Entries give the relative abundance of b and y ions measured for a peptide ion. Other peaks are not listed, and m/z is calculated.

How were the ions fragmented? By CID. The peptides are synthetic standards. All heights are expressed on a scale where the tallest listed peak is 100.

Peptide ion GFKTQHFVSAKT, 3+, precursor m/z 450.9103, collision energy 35
<pre>
616.333 100.0 = b11++
423.716 56.7 = b7++
573.817 44.3 = y10++
350.182 40.2 = b6++
505.298 40.2 = y5
406.230 26.8 = y4
509.769 21.7 = y9++
552.285 20.6 = b10++
652.366 18.6 = y6
699.357 16.5 = b6
473.251 15.5 = b8++
434.240 14.4 = b4
562.298 11.3 = b5
395.216 9.3 = y7++
516.767 9.3 = b9++
205.097 6.2 = b2
326.687 5.2 = y6++
459.246 5.2 = y8++
945.494 5.2 = b8
1103.563 5.2 = b10
319.198 4.1 = y3
248.160 3.1 = y2
333.192 2.1 = b3
789.425 2.1 = y7
846.426 2.1 = b7
1032.526 1.0 = b9
</pre>

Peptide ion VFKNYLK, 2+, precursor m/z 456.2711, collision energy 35
<pre>
665.398 100.0 = y5
423.260 24.0 = y3
765.429 23.0 = b6
406.737 21.0 = y6++
247.144 19.0 = b2
812.466 18.0 = y6
489.282 14.0 = b4
147.113 6.0 = y1
260.197 6.0 = y2
652.345 5.0 = b5
</pre>

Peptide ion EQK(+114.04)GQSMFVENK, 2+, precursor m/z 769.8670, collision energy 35
<pre>
641.316 100.0 = y10++
1039.488 91.0 = y9
636.335 63.0 = y5
854.408 61.0 = y7
489.267 56.0 = y4
390.198 43.0 = y3
500.246 33.0 = b3
261.156 30.0 = y2
1149.536 21.0 = b9
705.346 18.0 = y11++
1278.578 15.0 = b10
1281.626 15.0 = y10
696.814 14.0 = b11++
982.466 14.0 = y8
685.326 8.0 = b5
1050.467 7.0 = b8
903.399 6.0 = b7
1392.621 5.0 = b11
491.737 4.0 = y8++
557.268 3.0 = b4
258.108 2.0 = b2
384.191 2.0 = y6++
520.247 2.0 = y9++
525.737 2.0 = b8++
452.203 1.0 = b7++
575.271 1.0 = b9++
</pre>

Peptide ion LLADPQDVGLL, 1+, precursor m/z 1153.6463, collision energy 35
<pre>
1022.552 100.0 = b10
852.446 95.0 = b8
741.414 51.0 = y7
909.468 30.0 = b9
753.378 15.0 = b7
638.351 6.0 = b6
856.441 6.0 = y8
927.478 4.0 = y9
1040.562 4.0 = y10
413.239 2.0 = b4
</pre>

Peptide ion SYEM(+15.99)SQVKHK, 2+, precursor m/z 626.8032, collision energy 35
<pre>
501.755 100.0 = y8++
841.340 100.0 = b7
284.172 75.0 = y2
553.750 75.0 = b9++
583.287 75.0 = y9++
251.103 50.0 = b2
380.145 50.0 = b3
412.267 50.0 = y3
437.234 50.0 = y7++
527.181 50.0 = b4
726.426 50.0 = y6
873.461 50.0 = y7
511.335 25.0 = y4
1106.494 25.0 = b9
</pre>

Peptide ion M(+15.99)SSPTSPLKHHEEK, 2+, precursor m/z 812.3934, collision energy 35
<pre>
738.876 100.0 = y13++
679.316 81.2 = y5
1017.548 75.0 = y8
651.844 62.5 = y11++
542.257 50.0 = y4
674.819 50.0 = b12++
1104.580 37.5 = y9
1302.680 37.5 = y11
695.360 25.0 = y12++
405.198 12.5 = y3
610.298 12.5 = b11++
945.471 12.5 = b9
1219.589 12.5 = b11
1348.631 12.5 = b12
322.107 6.2 = b3
552.793 6.2 = y9++
920.495 6.2 = y7
</pre>

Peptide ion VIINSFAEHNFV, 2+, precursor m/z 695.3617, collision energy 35
<pre>
636.822 100.0 = b11++
589.285 25.0 = y10++
1064.480 25.0 = y9
1177.564 24.0 = y10
950.437 17.0 = y8
716.336 16.0 = y6
516.257 13.0 = y4
645.299 12.0 = y5
863.405 12.0 = y7
674.387 10.0 = b6
1125.569 10.0 = b10
563.288 9.0 = b10++
527.319 7.0 = b5
213.160 6.0 = b2
645.828 6.0 = y11++
874.467 5.0 = b8
326.244 4.0 = b3
440.287 4.0 = b4
745.424 4.0 = b7
1011.526 4.0 = b9
265.155 3.0 = y2
1272.637 3.0 = b11
379.198 1.0 = y3
532.743 1.0 = y9++
</pre>

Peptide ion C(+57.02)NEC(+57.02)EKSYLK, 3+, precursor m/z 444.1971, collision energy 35
<pre>
585.777 100.0 = y9++
528.755 76.5 = y8++
464.234 54.9 = y7++
510.292 52.9 = y4
423.260 27.4 = y3
147.113 17.7 = y1
275.081 15.7 = b2
319.697 15.7 = y5++
260.197 11.8 = y2
404.123 11.8 = b3
592.739 11.8 = b9++
130.602 7.8 = y2++
693.197 7.8 = b5
384.219 5.9 = y6++
536.197 5.9 = b8++
638.387 5.9 = y5
1071.387 5.9 = b8
564.154 3.9 = b4
255.650 2.0 = y4++
</pre>

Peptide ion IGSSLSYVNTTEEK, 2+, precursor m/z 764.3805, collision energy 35
<pre>
1070.500 100.0 = y9
983.468 49.0 = y8
820.405 48.0 = y7
721.336 46.0 = y6
1183.584 12.0 = y10
607.293 11.0 = y5
458.261 8.0 = b5
506.246 8.0 = y4
708.356 7.0 = b7
1270.616 6.0 = y11
345.177 5.0 = b4
807.425 5.0 = b8
276.155 4.0 = y2
405.198 4.0 = y3
258.145 3.0 = b3
545.293 3.0 = b6
679.328 3.0 = y12++
921.468 3.0 = b9
1252.606 3.0 = b12
1357.648 3.0 = y12
1381.648 3.0 = b13
492.238 2.0 = y8++
592.296 2.0 = y10++
1022.515 2.0 = b10
1123.563 2.0 = b11
1414.670 2.0 = y13
</pre>

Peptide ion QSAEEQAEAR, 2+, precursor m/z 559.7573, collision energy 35
<pre>
446.236 100.0 = y4
703.337 89.0 = y6
574.294 83.0 = y5
246.156 78.0 = y2
375.199 70.0 = y3
545.220 39.0 = b5
903.417 38.0 = y8
832.380 23.0 = y7
452.212 15.0 = y8++
175.119 14.0 = y1
416.178 13.0 = b4
873.358 11.0 = b8
216.098 9.0 = b2
495.728 8.0 = y9++
287.135 6.0 = b3
744.316 5.0 = b7
944.396 5.0 = b9
673.279 4.0 = b6
990.449 4.0 = y9
352.172 3.0 = y6++
</pre>